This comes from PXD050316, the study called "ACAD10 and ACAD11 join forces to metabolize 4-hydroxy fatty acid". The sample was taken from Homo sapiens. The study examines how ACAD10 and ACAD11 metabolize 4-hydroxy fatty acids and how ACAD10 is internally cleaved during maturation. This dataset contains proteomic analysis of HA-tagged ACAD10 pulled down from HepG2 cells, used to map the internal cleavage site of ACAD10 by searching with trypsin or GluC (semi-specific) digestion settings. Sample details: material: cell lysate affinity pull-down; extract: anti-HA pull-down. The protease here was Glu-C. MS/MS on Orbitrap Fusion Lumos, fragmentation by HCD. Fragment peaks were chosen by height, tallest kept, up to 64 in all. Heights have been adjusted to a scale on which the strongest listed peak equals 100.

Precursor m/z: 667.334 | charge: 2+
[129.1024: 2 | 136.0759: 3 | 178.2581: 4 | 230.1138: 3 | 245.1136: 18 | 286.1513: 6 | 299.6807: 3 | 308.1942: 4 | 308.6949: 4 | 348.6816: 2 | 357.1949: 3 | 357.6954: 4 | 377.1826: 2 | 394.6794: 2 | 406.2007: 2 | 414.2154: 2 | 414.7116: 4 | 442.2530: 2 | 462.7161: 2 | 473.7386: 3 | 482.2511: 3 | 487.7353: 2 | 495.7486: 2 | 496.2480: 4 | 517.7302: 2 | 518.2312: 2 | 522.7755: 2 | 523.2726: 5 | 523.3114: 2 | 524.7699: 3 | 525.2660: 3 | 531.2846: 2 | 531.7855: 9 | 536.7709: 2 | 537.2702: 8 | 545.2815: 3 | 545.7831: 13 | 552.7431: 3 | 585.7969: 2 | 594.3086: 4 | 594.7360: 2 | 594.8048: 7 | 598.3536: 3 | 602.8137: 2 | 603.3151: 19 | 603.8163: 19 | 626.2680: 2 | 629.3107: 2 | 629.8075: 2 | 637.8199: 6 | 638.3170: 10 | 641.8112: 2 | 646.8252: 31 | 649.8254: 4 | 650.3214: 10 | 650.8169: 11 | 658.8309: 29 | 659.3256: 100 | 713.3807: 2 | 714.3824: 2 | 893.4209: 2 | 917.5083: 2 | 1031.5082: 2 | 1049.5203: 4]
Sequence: RERRDNYVPE
Confidence: 99%
Mods: none
Elemental formula: C55H88N20O19
Monoisotopic mass: 1332.6535 Da
Cleavages seen: 7 of 9
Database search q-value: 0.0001
Source protein: Small ribosomal subunit protein eS17 (RPS17, P08708)
Location: 78-87
Protein's organism: Homo sapiens
Residues whose order the peaks leave open: R1-E2, P9-E10
Peak assignments: 136.08 imm Y | 245.11 y2 | 286.15 b2 | 348.68 b5-NH3^2 | 357.19 b5^2 | 414.22 b6^2 | 442.25 b3 | 495.75 b7^2 | 536.77 b8-NH3^2 | 545.28 b8^2 | 598.35 b4 | 713.38 b5